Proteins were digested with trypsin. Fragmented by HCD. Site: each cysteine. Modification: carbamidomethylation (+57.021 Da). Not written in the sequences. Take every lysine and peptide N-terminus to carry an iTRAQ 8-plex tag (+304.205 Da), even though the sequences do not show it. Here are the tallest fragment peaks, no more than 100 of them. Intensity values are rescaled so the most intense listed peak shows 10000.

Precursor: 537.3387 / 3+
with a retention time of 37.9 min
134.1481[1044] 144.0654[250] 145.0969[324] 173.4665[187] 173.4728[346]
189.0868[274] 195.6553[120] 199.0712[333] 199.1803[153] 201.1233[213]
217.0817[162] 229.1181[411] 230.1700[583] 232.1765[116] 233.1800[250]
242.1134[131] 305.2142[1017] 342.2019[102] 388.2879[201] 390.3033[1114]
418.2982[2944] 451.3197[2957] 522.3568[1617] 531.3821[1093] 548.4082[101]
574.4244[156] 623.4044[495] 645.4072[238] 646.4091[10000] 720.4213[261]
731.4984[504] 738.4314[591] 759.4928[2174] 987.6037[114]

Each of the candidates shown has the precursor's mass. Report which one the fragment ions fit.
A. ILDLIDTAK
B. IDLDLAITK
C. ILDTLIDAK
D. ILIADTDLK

ILDLIDTAK, listed as A. Matched fragment ions of the b and y series: 9 for A, 3 for B, 5 for C and 3 for D.

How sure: very strong, 99%
Annotated peaks:
| m/z | ion |
|---|---|
| 451.3197 | y1 |
| 522.3568 | y2 |
| 623.4044 | y3 |
| 738.4314 | y4 |
| 418.2982 | b1 |
| 531.3821 | b2 |
| 646.4091 | b3 |
| 759.4928 | b4 |
| 987.6037 | b6 |
| 720.4213 | y4-H2O |
| 390.3033 | a1 |
| 731.4984 | a4 |
| 189.0868 | DT-CO internal |
| 199.0712 | DT-H2O internal |
| 201.1233 | LD-CO internal |
| 217.0817 | DT internal |
| 229.1181 | LD internal |
| 342.2019 | LDL internal |
| 305.2142 | cleaved tag |